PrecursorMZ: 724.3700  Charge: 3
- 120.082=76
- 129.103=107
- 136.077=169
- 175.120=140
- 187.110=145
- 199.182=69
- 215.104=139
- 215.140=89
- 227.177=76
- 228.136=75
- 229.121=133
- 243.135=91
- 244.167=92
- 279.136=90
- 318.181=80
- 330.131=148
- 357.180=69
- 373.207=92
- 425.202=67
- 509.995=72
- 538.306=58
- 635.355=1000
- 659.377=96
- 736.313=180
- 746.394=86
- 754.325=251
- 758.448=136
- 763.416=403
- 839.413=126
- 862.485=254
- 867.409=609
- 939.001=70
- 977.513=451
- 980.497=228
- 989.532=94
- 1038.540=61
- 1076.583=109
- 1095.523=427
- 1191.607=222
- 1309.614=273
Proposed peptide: RYMDTSLIDVDVQPTYVR
P(correct): 0.99
Elemental formula: C95H151N25O31S
Precursor mass error: +7.0 ppm
Source protein: Dynein axonemal assembly factor 11 (DNAAF11, Q86X45)
Order not fixed by the main ion series: R1-S6, T15-V17
Assigned peaks: y1 (175.120); y4 (538.306); y5 (635.355); y5++ (318.181); y6 (763.416); y7 (862.485); y8 (977.513); y9 (1076.583); y10 (1191.607); b6 (754.325); b7 (867.409); b8 (980.497); b9 (1095.523); b11 (1309.614); y6-NH3 (746.394); y6-H2O++ (373.207); b6-H2O (736.313); b7-H2O++ (425.202); a7 (839.413); int(DV-CO) (187.110); int(LI-CO) (199.182); int(DV) (215.104); int(LI) (227.177); int(VQ) (228.136); int(ID) (229.121); int(DVD) (330.131); Y immonium (136.077)

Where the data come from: Species: Homo sapiens. The method of fragmentation was HCD.